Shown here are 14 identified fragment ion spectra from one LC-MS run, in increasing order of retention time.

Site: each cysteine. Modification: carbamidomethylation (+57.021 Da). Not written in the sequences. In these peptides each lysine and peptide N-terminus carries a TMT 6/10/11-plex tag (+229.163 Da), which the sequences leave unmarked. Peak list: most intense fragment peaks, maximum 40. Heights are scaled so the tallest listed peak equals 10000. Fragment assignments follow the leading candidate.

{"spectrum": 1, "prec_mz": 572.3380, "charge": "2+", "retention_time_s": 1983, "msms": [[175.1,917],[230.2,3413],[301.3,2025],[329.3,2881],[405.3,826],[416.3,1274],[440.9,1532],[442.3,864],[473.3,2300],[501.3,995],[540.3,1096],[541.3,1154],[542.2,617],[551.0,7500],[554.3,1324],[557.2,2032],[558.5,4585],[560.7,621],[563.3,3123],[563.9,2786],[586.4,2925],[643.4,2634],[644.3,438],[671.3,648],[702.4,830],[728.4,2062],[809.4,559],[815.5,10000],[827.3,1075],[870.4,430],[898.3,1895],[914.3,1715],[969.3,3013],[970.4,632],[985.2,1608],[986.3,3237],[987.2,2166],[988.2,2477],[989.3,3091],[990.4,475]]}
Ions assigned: 175.1 y1, 501.3 y5, 558.5 y6, 671.3 y7, 728.4 y8, 815.5 y9, 329.3 b1, 416.3 b2, 473.3 b3, 586.4 b4, 643.4 b5, 540.3 y6-18, 541.3 y6-17, 809.4 b7-18, 301.3 a1, 870.4 a8, 563.3 p-18^2+, 644.3 b5 isotope
Possible peptides:
1) VSGIGPSAAR, very strong, 99%
Order not fixed by the main ion series: P6-A9

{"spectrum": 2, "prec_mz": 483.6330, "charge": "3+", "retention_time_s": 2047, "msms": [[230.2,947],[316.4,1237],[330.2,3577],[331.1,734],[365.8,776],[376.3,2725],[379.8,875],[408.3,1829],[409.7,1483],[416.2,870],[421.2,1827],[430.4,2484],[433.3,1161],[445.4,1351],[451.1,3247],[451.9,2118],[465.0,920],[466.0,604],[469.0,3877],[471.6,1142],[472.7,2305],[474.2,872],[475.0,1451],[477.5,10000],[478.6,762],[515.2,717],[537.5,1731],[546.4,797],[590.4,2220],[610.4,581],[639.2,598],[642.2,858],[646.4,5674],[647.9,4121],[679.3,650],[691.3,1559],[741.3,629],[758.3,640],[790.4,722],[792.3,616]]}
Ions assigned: 376.3 y1, 590.4 y3, 691.3 y4, 790.4 y5, 330.2 b4^2+, 758.3 b5, 379.8 b5^2+, 430.4 b6^2+, 537.5 b8^2+, 741.3 b5-17, 421.2 b6-18^2+, 445.4 a2
Possible peptides:
1) RSGEVTLTK, very strong, 99%
Order not fixed by the main ion series: R1-E4, L7-T8

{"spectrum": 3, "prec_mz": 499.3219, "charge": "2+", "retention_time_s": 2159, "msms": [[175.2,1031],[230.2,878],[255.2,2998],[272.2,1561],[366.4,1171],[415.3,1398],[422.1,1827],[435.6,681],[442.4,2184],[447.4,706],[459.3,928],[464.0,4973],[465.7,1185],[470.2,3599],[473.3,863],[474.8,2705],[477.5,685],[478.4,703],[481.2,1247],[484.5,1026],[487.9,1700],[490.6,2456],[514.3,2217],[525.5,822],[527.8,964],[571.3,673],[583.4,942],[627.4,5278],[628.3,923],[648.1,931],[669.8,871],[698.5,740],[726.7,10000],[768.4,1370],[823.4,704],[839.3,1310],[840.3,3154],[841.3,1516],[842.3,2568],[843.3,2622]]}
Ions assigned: 175.2 y1, 272.2 y2, 484.5 y4, 583.4 y5, 415.3 b2, 514.3 b3, 627.4 b4, 726.7 b5, 823.4 b6, 255.2 y2-17, 698.5 a5, 490.6 p-18^2+, 628.3 b4 isotope
Possible peptides:
1) GQVLVPR, very strong, 99%
Order not fixed by the main ion series: G1-Q2

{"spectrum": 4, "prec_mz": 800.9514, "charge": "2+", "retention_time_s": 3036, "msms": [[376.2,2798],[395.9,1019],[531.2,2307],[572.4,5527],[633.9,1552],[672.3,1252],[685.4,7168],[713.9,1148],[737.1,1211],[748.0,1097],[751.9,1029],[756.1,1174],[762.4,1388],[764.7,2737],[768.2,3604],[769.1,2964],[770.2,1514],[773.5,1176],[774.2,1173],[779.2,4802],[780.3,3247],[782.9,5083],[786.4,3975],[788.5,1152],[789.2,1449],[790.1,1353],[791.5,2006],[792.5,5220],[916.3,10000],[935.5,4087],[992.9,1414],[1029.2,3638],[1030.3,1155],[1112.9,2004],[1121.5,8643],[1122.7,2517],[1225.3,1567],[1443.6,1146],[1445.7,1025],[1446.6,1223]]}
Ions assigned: 376.2 y1, 572.4 y3, 685.4 y4, 672.3 b4, 916.3 b6, 1029.2 b7, 1225.3 b9, 1030.3 b7 isotope
Possible peptides:
1) ANQEEDIPVK, strong, 90%
Order not fixed by the main ion series: A1-E4, E5-D6, P8-V9

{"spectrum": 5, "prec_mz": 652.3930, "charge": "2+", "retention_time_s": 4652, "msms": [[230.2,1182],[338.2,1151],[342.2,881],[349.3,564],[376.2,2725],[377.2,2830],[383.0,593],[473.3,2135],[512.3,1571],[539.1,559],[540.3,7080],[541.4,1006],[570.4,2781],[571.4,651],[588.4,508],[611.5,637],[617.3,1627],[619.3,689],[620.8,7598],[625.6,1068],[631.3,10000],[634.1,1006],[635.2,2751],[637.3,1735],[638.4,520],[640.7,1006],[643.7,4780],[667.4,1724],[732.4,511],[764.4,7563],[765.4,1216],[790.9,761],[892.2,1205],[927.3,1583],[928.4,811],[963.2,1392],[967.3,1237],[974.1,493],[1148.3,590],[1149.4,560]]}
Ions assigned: 376.2 y1, 473.3 y2, 570.4 y3, 667.4 y4, 764.4 y5, 383.0 y5^2+, 377.2 b1, 540.3 b2, 637.3 b3, 619.3 b3-18, 349.3 a1, 512.3 a2, 643.7 p-18^2+, 541.4 b2 isotope, 571.4 y3 isotope, 638.4 b3 isotope, 765.4 y5 isotope
Possible peptides:
1) FYPPPPK, very strong, 99%
Order not fixed by the main ion series: none

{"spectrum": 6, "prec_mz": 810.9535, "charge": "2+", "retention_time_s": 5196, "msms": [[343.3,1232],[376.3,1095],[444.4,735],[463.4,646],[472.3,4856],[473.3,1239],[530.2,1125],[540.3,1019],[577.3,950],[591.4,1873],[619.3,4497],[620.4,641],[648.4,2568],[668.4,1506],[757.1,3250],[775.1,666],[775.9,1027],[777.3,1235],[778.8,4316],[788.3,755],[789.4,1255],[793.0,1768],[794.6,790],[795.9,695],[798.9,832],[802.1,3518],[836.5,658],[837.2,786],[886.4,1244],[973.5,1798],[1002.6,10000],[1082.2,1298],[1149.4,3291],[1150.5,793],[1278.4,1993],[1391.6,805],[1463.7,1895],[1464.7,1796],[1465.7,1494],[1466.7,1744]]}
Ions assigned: 376.3 y1, 463.4 y2, 577.3 y3, 648.4 y4, 777.3 y5, 1002.6 y7, 1149.4 y8, 1278.4 y9, 343.3 b1, 472.3 b2, 619.3 b3, 973.5 b6, 591.4 a3, 802.1 p-18^2+, 473.3 b2 isotope, 620.4 b3 isotope, 1150.5 y8 isotope
Possible peptides:
1) LEFPQEANSK, very strong, 99%
Order not fixed by the main ion series: P4-Q5

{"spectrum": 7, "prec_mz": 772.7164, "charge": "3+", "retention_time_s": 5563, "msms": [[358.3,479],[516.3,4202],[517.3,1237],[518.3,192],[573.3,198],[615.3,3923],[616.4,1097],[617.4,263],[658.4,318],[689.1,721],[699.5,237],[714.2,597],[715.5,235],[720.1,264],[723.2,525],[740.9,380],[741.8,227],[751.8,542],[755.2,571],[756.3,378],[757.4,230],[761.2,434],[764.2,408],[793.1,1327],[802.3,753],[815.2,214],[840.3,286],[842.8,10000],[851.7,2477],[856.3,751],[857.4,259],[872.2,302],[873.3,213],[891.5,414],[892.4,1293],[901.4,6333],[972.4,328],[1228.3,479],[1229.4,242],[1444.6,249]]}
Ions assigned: 516.3 y4, 615.3 y5, 358.3 b1, 658.4 b11^2+, 1444.6 b12, 851.7 b15^2+, 901.4 b16^2+, 793.1 b14-18^2+, 842.8 b15-18^2+, 699.5 a6, 892.4 b16-18^2+ or b16-17^2+, 517.3 y4 isotope, 616.4 y5 isotope
Possible peptides:
1) QPSGAGLCDISEGTVVPEDR, strong, 90%
Order not fixed by the main ion series: P2-S11, G13-V15, P17-R20

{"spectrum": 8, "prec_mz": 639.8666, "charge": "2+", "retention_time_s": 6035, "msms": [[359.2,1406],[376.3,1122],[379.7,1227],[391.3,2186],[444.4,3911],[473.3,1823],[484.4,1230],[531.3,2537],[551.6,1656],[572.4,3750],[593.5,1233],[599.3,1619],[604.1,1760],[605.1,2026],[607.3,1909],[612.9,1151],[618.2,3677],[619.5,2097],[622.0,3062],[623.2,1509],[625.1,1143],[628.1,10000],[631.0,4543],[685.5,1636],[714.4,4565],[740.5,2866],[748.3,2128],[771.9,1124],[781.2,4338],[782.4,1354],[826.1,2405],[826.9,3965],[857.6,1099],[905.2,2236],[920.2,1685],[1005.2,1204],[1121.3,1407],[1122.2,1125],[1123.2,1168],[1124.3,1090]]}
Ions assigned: 531.3 y5, 920.2 y8, 359.2 b1, 619.5 b3, 748.3 b4, 444.4 a2, 631.0 p-18^2+
Possible peptides:
1) ELFETVGVR, strong, 95%
Order not fixed by the main ion series: L2-F3, T5-R9

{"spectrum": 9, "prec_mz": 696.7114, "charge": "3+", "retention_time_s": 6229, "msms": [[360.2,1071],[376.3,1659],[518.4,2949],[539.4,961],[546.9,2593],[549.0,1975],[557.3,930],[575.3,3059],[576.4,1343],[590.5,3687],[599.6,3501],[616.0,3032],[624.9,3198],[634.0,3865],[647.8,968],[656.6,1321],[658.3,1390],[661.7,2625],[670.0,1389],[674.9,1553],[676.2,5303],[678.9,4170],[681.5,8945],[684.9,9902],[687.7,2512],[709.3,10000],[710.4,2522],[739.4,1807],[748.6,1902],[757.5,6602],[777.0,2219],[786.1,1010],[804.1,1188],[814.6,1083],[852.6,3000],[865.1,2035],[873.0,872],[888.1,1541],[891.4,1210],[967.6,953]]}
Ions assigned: 360.2 y3, 518.4 y5, 575.3 y6, 676.2 y7, 891.4 y9, 739.4 b5, 852.6 b6, 967.6 b7, 599.6 b9^2+, 757.5 b12^2+, 786.1 b13^2+, 814.6 b14^2+, 557.3 y6-18, 658.3 y7-18, 590.5 b9-18^2+, 634.0 b10-18^2+, 748.6 b12-18^2+, 777.0 b13-18^2+, 576.4 y6 isotope
Possible peptides:
1) IVSPLIDETSQTGGTGQR, very strong, 99%
Order not fixed by the main ion series: I1-L5, E8-T9, S10-Q11, G16-R18

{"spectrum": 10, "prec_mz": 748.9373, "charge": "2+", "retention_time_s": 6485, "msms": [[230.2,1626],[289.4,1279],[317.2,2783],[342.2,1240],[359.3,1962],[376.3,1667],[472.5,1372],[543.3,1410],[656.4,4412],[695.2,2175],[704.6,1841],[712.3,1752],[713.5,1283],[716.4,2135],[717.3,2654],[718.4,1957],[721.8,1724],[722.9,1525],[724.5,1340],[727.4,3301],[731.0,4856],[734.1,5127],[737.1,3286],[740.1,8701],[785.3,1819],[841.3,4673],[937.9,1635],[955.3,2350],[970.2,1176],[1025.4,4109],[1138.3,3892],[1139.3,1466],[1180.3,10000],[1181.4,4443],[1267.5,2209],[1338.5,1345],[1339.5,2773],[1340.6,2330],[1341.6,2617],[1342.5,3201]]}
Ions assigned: 359.3 y3, 543.3 y5, 656.4 y6, 785.3 y7, 955.3 y9, 1180.3 y11, 317.2 b1, 712.3 b5, 841.3 b6, 1025.4 b8, 1138.3 b9, 695.2 b5-17, 740.1 p-18^2+, 1139.3 b9 isotope, 1181.4 y11 isotope
Possible peptides:
1) SPQGLELALPSR, very strong, 99%
Order not fixed by the main ion series: P2-Q3, G4-L5, P10-R12

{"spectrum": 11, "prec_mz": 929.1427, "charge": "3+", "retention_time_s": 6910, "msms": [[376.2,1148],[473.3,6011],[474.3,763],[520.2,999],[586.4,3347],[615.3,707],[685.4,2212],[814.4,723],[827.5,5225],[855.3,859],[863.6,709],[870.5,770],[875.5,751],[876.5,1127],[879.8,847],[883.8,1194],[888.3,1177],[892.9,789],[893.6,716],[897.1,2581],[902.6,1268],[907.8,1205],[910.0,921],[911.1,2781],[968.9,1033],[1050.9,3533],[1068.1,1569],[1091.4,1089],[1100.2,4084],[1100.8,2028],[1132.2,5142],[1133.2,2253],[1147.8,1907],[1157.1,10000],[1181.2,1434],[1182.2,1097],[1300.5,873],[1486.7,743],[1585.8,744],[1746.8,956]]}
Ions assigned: 376.2 y1, 473.3 y2, 586.4 y3, 685.4 y4, 520.2 y8^2+, 827.5 y14^2+, 883.8 y15^2+, 1132.2 b10, 615.3 b11^2+, 1300.5 b12, 1746.8 b16, 1050.9 b20^2+, 1100.2 b21^2+, 1157.1 b22^2+, 968.9 y17-18^2+, 814.4 b7-17, 1091.4 b21-18^2+, 1147.8 b22-18^2+ or y21-17^2+, 474.3 y2 isotope, 1133.2 b10 isotope
Possible peptides:
1) ASSSDGPTSLPASDEDPEGAVLPK, strong, 90%
Order not fixed by the main ion series: A1-S9, S13-D16, P17-A20

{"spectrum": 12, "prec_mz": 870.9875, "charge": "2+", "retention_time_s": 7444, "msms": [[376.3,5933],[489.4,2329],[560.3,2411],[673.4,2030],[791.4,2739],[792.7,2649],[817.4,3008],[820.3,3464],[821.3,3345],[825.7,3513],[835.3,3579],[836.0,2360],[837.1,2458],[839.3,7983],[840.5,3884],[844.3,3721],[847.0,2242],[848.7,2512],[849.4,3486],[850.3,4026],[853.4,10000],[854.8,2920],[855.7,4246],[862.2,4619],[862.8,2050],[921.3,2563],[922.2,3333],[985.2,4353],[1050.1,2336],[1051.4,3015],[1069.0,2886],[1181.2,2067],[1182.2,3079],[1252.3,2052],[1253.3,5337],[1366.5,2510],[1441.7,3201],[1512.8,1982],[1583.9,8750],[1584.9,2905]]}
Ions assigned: 376.3 y1, 489.4 y2, 560.3 y3, 673.4 y4, 921.3 b6, 1181.2 b8, 820.3 b5 or y5, 862.2 p-18^2+, 862.8 p-17^2+
Possible peptides:
1) ATCEETFLAIK, very strong, 99%
Order not fixed by the main ion series: A1-T6

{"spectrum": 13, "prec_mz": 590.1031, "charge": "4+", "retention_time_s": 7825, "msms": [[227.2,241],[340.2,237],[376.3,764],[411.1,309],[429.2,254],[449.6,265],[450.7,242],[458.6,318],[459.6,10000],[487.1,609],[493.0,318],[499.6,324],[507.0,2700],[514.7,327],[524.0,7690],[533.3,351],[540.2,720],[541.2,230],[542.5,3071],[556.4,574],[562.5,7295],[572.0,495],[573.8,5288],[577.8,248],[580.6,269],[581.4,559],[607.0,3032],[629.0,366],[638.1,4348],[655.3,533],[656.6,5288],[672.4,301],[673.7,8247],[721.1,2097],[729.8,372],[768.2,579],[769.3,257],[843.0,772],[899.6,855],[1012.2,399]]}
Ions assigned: 376.3 y1, 524.0 y5^2+, 573.8 y6^2+, 638.1 y7^2+, 673.7 y8^2+, 843.0 y11^2+, 562.5 y11^3+, 507.0 b8^2+, 542.5 b9^2+, 607.0 b10^2+, 656.6 b11^2+, 655.3 b5-18, 533.3 b9-18^2+, 459.6 y4^2+ or a3, 721.1 b12^2+ or y9-18^2+, 899.6 b7 or y4-18
Possible peptides:
1) GLSSVPEIAEVEPSKK, very strong, 99%
Order not fixed by the main ion series: G1-V5, P6-I8, E12-K15

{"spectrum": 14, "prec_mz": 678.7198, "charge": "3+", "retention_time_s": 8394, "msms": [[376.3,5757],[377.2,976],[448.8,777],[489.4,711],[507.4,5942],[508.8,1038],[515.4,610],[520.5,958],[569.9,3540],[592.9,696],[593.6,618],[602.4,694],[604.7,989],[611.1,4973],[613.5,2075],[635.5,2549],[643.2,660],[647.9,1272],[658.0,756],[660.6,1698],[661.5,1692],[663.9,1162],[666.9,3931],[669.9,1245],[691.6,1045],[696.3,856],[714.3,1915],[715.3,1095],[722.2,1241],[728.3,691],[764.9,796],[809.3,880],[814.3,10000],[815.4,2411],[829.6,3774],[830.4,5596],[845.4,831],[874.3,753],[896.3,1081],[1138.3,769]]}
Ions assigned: 376.3 y1, 507.4 y2, 635.5 y3, 722.2 y4, 809.3 y5, 896.3 y6, 448.8 y6^2+, 611.1 y10^2+, 660.6 y11^2+, 829.6 y14^2+, 814.3 b5, 520.5 b8^2+, 569.9 b9^2+, 613.5 b10^2+, 830.4 b14^2+, 647.9 b11-18^2+, 691.6 b12-18^2+, 815.4 b5 isotope
Possible peptides:
1) FQPLVPAGVSSSQMK, very strong, 99%
Order not fixed by the main ion series: Q2-L4, P6-G8

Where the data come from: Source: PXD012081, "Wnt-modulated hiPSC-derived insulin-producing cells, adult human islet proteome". Species sampled: Homo sapiens. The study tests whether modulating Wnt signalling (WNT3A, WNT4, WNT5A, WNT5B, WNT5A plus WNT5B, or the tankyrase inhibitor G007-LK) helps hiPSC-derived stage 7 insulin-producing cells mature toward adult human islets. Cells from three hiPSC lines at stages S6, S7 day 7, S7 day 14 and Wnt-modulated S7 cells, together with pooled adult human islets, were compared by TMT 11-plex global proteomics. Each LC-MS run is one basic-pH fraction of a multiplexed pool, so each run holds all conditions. Recorded for this sample: run type: fraction series; material: hiPSC-derived pancreatic endocrine cells and adult pancreatic islets (mixed in TMT pool); extract: basic pH reversed-phase peptide fraction. Digestion of the proteins employed trypsin. Run on Orbitrap Fusion, fragmented with CID. Low-resolution MS/MS; allow 0.5 m/z on fragment masses.